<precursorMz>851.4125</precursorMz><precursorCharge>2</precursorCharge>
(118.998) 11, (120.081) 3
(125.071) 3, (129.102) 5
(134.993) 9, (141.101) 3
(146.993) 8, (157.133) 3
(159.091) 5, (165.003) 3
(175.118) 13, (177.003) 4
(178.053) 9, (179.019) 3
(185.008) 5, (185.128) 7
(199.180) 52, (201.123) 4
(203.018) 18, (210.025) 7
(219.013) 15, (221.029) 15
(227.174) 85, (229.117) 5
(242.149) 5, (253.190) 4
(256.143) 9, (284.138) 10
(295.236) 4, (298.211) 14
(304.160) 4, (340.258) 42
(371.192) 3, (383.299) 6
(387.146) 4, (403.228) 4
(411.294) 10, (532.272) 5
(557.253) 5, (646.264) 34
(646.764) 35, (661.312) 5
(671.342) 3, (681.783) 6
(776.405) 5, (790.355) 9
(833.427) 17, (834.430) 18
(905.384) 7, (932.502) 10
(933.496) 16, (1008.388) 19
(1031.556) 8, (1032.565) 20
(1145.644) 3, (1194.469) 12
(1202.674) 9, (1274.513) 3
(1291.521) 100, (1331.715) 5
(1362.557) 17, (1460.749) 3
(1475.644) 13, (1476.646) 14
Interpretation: LILAPWCDEEEVER - firm
Modifications: none | Molecular formula: C75H116N18O25S | Calculated monoisotopic mass: 1700.8080 Da | Precursor error: +1.5 ppm | Intensity explained: 68% | Cleavages seen: 12 of 13 | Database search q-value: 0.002 | Neutral mass: 1700.810 Da
Labelled peaks: 157.133 (internal-LA-CO); 159.091 (imm W); 175.118 (y1); 185.128 (internal-LA); 199.180 (a2); 201.123 (internal-EV-CO); 227.174 (b2); 229.117 (internal-EV); 256.143 (internal-PW-CO); 284.138 (internal-PW); 298.211 (internal-ILA); 304.160 (y2); 340.258 (b3); 383.299 (a4); 387.146 (internal-PWC); 403.228 (y3); 411.294 (b4); 532.272 (y4); 646.264 (y10 2+); 646.764 (y10 2+ isotope); 661.312 (y5); 681.783 (y11 2+); 790.355 (y6); 905.384 (y7); 1008.388 (y8); 1194.469 (y9); 1291.521 (y10); 1362.557 (y11); 1475.644 (y12); 1476.646 (y12 isotope)

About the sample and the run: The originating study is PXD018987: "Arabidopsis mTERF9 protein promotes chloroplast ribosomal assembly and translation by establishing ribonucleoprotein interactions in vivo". The material is from Arabidopsis thaliana. The digestion used trypsin. Instrument for these spectra: Q Exactive.